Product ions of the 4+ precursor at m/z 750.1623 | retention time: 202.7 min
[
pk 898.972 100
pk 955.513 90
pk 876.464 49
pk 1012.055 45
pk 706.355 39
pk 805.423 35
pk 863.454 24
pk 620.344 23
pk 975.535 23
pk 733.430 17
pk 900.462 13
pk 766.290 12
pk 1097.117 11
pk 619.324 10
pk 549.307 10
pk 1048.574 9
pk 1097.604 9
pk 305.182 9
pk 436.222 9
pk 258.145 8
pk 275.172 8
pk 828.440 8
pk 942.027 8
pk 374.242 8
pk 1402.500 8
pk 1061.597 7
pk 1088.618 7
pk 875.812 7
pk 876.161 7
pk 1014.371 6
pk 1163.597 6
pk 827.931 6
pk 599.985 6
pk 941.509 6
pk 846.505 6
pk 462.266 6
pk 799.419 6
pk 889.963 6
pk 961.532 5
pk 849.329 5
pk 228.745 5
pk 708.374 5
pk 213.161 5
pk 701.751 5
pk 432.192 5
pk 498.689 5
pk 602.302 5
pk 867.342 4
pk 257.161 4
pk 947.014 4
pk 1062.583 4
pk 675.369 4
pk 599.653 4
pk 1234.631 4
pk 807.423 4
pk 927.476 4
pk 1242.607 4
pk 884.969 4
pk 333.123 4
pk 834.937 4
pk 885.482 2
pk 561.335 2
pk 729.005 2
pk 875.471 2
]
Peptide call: KPMVVLGSSALQRDDGAAILVAVSNMVQK
Confidence: good, 90%
PTMs: none; Molecular formula: C129H225N37O40S2; Monoisotopic mass: 2996.6151 Da; Protein match: NADH-ubiquinone oxidoreductase 75 kDa subunit, mitochondrial (Ndufs1, Q91VD9); Order taken from the database: K1-D15, N25-M26, Q28-K29
Annotated peaks:
275.172	y2
374.242	y3
619.324	y5
706.355	y6
805.423	y7
876.464	y8
975.535	y9
1088.618	y10
799.419	b15++
827.931	b16++
863.454	b17++
898.972	b18++
599.653	b18+++
955.513	b19++
1012.055	b20++
1061.597	b21++
1097.117	b22++
875.471	b26+++
257.161	y2-H2O
258.145	y2-NH3
602.302	y5-NH3
807.423	y16-NH3++
884.969	y17-H2O++
889.963	b18-H2O++
947.014	b19-NH3++
213.161	internal VL
333.123	internal SNM
432.192	internal VSNM
599.985	b18+++ isotope
828.440	b16++ isotope
875.812	b26+++ isotope

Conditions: The specimen is from Mus musculus. The sample: material: primary hepatocytes; genotype: liver-specific Cluh knockout. The enzyme used for digestion was trypsin. The spectra come from Q Exactive, and fragmentation was by HCD.